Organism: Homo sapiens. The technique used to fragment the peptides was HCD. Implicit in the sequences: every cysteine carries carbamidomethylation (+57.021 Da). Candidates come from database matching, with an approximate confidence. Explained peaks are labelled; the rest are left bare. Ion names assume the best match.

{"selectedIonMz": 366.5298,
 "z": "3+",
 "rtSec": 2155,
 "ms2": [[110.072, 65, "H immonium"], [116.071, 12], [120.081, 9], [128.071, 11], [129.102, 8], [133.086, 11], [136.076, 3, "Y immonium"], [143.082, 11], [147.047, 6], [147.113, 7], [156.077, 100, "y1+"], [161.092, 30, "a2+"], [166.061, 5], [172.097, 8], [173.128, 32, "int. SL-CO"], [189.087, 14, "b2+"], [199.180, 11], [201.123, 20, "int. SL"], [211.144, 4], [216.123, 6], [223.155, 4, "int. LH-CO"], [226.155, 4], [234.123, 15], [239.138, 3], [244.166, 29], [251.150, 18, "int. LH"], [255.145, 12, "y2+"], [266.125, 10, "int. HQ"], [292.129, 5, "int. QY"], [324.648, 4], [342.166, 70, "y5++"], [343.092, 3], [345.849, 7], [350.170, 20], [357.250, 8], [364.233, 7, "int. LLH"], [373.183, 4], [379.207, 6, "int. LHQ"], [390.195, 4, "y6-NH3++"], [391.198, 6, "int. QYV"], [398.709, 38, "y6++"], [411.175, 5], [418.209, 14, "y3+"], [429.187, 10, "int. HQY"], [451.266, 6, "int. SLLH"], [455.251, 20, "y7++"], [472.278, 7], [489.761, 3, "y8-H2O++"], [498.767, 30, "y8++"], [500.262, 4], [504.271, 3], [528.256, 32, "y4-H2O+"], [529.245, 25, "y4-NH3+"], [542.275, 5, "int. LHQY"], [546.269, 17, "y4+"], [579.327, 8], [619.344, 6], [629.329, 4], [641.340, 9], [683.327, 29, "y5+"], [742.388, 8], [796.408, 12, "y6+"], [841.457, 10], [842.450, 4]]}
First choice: TSLLHQYVH (prob. 0.99)
Calculated mass: 1096.5665 Da; Error: +0.9 ppm; Matched intensity: 70%; From protein: Ras-related protein Rab-7b (RAB7B, Q96AH8); Protein positions: 22-30; Taxon: Homo sapiens; Stretches of unproven order: none